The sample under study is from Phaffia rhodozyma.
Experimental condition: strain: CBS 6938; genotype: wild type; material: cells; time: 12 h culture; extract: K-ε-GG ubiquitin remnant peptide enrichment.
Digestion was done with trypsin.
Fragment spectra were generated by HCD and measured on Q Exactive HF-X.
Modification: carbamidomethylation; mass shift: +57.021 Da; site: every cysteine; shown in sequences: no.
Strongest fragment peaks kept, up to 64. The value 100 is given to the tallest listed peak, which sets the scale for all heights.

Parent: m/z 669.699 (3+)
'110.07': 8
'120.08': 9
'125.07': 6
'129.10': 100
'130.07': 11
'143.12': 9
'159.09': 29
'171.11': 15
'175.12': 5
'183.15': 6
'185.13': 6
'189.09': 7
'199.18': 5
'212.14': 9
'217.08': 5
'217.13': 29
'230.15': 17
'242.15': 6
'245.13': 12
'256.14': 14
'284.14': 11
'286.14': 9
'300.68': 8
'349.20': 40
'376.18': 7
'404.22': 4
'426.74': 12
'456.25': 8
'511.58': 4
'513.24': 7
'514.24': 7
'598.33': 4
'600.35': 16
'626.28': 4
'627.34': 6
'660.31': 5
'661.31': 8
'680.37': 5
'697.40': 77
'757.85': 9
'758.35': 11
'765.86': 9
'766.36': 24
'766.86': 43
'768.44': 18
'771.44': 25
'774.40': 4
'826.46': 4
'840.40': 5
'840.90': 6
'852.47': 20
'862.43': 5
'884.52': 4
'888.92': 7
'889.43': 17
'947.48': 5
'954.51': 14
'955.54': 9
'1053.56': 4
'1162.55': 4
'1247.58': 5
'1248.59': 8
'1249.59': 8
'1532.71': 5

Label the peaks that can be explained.
175.12 -> y_1 +R; 404.22 -> y_4 +AAS; 600.35 -> y_6 +PV; 300.68 -> y_6^2; 768.44 -> y_8 +AP; 954.51 -> y_9 +W; 171.11 -> b_2 +VA; 242.15 -> b_3 +A; 598.33 -> b_5 +NK[+114.0429]; 697.40 -> b_6 +V; 349.20 -> b_6^2; 1053.56 -> b_9 +DIQ; 680.37 -> b_6-17; 143.12 -> a_2; 456.25 -> int(VDIQ); 159.09 -> W immonium

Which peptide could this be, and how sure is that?
1. VAANK[+114.0429]VDIQWAPPVAASR | 99%

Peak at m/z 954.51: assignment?
That peak, m/z 954.51, is y_9: the last 9 residues (WAPPVAASR), charge 1+.

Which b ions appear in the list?
b2, b3, b5, b6 and b9.

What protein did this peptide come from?
3-hydroxy-3-methylglutaryl coenzyme A reductase (A0A0F7STK7), residues 203 to 220; the same sequence is also encoded elsewhere (other genes: 1).